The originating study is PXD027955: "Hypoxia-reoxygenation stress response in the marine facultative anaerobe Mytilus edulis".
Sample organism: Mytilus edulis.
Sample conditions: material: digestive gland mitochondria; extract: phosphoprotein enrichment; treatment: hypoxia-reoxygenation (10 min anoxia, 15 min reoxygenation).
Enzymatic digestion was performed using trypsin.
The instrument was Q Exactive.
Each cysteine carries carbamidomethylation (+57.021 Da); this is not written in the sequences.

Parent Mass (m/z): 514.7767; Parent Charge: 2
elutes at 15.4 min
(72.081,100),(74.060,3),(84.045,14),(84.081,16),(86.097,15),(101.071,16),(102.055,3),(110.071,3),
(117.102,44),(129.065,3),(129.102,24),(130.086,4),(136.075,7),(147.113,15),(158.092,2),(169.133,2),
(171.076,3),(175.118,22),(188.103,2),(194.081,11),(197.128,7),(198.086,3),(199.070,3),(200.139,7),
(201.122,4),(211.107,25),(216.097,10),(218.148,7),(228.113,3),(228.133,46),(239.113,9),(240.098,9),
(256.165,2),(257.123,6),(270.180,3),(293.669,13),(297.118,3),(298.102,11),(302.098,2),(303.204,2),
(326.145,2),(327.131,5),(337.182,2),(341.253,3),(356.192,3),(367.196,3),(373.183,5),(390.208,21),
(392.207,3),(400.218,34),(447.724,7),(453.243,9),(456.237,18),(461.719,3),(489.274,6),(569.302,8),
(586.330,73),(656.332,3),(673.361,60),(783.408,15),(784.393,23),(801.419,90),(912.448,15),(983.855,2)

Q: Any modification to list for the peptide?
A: No, none.

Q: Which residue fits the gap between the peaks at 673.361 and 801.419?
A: Spacing 128.058 -> glutamine (Q), residue mass 128.059.

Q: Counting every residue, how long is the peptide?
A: 9 amino acid residues.

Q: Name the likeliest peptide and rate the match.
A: VQQSPVSQR [very high]

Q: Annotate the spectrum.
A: 72.081: immonium V; 84.045: immonium Q-NH3; 101.071: immonium Q; 158.092: y1-NH3+; 169.133: internal PV-CO; 175.118: y1+; 188.103: internal QS-CO; 197.128: internal PV; 198.086: internal QS-H2O; 200.139: a2+; 211.107: b2-NH3+; 216.097: internal QS; 228.133: b2+; 257.123: internal QQ; 293.669: y5++; 337.182: y6++; 356.192: b3+; 373.183: y3-NH3+; 390.208: y3+; 392.207: y7-H2O++; 456.237: y8-H2O++; 489.274: y4+; 569.302: y5-NH3+; 586.330: y5+; 656.332: y6-NH3+; 673.361: y6+; 783.408: y7-H2O+; 784.393: y7-NH3+; 801.419: y7+; 912.448: y8-NH3+